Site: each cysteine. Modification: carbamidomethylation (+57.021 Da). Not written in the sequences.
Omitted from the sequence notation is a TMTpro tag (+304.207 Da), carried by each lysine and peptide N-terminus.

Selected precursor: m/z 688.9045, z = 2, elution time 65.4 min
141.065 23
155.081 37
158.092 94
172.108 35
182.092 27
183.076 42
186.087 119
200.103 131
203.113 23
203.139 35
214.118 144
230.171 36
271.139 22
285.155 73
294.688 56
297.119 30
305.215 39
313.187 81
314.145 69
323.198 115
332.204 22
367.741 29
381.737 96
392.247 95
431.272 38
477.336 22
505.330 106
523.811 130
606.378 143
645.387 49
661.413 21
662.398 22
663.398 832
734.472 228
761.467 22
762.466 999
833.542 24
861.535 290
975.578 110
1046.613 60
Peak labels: y2 = 203.14, b1 = 392.25, b2 = 505.33, b3 = 606.38, b4 = 663.40, b5 = 762.47, b6 = 861.54, b7 = 975.58, b8 = 1046.61, y3-H2O = 313.19, b4-H2O = 645.39, a2 = 477.34, a5 = 734.47, a6 = 833.54, internal NA-CO = 158.09, internal AQ-CO = 172.11, internal NA = 186.09, internal AQ = 200.10, internal VN = 214.12, internal AQA = 271.14, internal VNA = 285.16, internal NAQ = 314.15, whole tag = 305.22
Candidates, best first:
1. SLTGVVNAQAL	almost certain
Modified residues: only the fixed ones; Molecular formula: C54[13C]7H106N14[15N]2O19; Explained intensity: 83%; Bonds covered: 9 of 10; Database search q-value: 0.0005; From protein: D-3-phosphoglycerate dehydrogenase (PHGDH, O43175); Taxon: Homo sapiens; Neutral mass: 1375.794 Da; Termini: one end was not made by the enzyme; Order not fixed by the main ion series: A10-L11

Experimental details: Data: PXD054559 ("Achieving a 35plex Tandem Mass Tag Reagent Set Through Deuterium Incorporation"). The sample was prepared from Homo sapiens. Sample details: material: cells. Digestion: trypsin. Tandem mass spectra were obtained by HCD.